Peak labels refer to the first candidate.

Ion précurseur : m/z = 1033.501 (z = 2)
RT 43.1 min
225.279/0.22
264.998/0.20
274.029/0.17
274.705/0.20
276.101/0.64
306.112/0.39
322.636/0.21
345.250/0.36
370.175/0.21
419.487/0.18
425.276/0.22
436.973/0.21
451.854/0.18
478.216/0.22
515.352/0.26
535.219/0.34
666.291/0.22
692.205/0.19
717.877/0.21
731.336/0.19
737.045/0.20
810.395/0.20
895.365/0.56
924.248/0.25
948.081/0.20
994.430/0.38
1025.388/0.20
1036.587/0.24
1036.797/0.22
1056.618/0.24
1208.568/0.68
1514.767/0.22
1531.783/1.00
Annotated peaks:
478.216,y4
666.291,y6 +ST
895.365,y8 +ND
994.430,y9 +V
1208.568,y11 +TL
717.877,y13(2+) +LI
1531.783,y14 +P
306.112,b3 +SAM[Oxidation]
535.219,b5 +QT
1514.767,y14-17
370.175,b4-64
276.101,internal M[Oxidation]Q
425.276,internal TPLI
First choice: SAM[Oxidation]QTPLITLVNDSTEKDS
Conf.: 90%
Elemental formula: C85H144N22O35S
Theoretical neutral mass: 2064.9885 Da
Share of listed intensity explained: 55%
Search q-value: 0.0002
Protein match: UPF0761 membrane protein CT1325 (CT1325, Q8KCT5)
Position in protein: 404-422
Organism: Chlorobaculum tepidum

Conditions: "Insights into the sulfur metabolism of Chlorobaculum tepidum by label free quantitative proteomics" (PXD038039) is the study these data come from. The sample was taken from Chlorobaculum tepidum TLS. Sample details: material: extracellular sulfur globules; time: 20 hours post incubation. The protein sample was treated with trypsin for digestion. Precursors were fragmented using HCD.